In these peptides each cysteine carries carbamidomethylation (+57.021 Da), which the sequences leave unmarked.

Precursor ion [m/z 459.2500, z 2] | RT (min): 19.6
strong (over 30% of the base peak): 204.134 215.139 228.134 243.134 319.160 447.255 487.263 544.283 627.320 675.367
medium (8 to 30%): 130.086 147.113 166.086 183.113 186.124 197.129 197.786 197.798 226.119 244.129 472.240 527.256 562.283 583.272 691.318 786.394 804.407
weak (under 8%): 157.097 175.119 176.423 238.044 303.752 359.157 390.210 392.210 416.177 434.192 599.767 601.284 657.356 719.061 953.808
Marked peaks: 147.113 y1 +K, 204.134 y2 +G, 319.160 y3 +N(+0.98), 447.255 y4 +K, 562.283 y5 +D, 675.367 y6 +L, 804.407 y7 +E, 243.134 b2 +IE, 130.086 y1-NH3, 186.124 y2-H2O, 657.356 y6-H2O, 786.394 y7-H2O, 215.139 a2, 244.129 DK internal, 359.157 DKN(+0.98) internal, 416.177 DKN(+0.98)G internal, 472.240 LDKN(+0.98) internal
Best candidate: IELDKN(+0.98)GK, confident, 99%
Monoisotopic mass: 916.4866 Da; Matched intensity: 53%; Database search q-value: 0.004; Species: Equus caballus; Observed mass: 916.485 Da

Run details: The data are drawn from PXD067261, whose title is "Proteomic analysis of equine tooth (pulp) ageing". The sample material stems from Equus caballus. Sample conditions: material: dental pulp of cheek tooth; extract: guanidine hydrochloride extract. Protein digestion was performed with trypsin. MS instrument: Q Exactive HF.